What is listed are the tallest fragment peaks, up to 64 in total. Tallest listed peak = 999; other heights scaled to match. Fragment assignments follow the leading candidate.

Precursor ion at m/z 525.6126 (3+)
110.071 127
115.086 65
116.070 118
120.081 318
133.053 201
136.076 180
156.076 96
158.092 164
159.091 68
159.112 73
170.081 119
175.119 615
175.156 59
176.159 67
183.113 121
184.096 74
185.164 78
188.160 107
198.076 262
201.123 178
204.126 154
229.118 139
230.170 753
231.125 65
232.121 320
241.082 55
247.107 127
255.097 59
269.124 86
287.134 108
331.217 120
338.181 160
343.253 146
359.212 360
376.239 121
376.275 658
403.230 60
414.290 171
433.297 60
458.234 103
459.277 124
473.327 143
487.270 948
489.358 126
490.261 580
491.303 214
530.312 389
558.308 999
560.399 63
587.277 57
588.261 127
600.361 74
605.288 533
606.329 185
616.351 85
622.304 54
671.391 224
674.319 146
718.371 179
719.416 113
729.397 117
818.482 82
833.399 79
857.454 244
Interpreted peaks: 175.12 y1 +R; 403.23 y3 +VE; 490.26 y4 +S; 605.29 y5 +N[+0.9840]; 718.37 y6 +L; 833.40 y7 +D; 359.21 b1 +[+229.1629]-E; 487.27 b2 +Q; 558.31 b3 +A; 671.39 b4 +L; 857.45 b6 +AD; 158.09 y1-NH3; 287.13 y2-NH3; 587.28 y5-H2O; 588.26 y5-NH3; 331.22 a1; 459.28 a2; 530.31 a3; 201.12 internal DL-CO; 229.12 internal DL; 230.17 cleaved tag
Likeliest peptide: [+229.1629]-EQALADLN[+0.9840]SVER
Probability: 99%
PTMs: a TMT 6/10/11-plex tag on the N-terminus and deamidation on N8
Precursor error: +0.6 ppm
Share of listed intensity explained: 55%
Backbone bonds with an ion: 10 of 11
Taxon: Homo sapiens
Neutral mass: 1573.816 Da
Order not shown by the fragments: V10-E11

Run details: The sample derives from Homo sapiens. Experimental condition: strain: KKU-213; material: biliary tract cancer cells; extract: whole proteome. The proteins were cleaved with trypsin. The spectra were recorded on Q Exactive.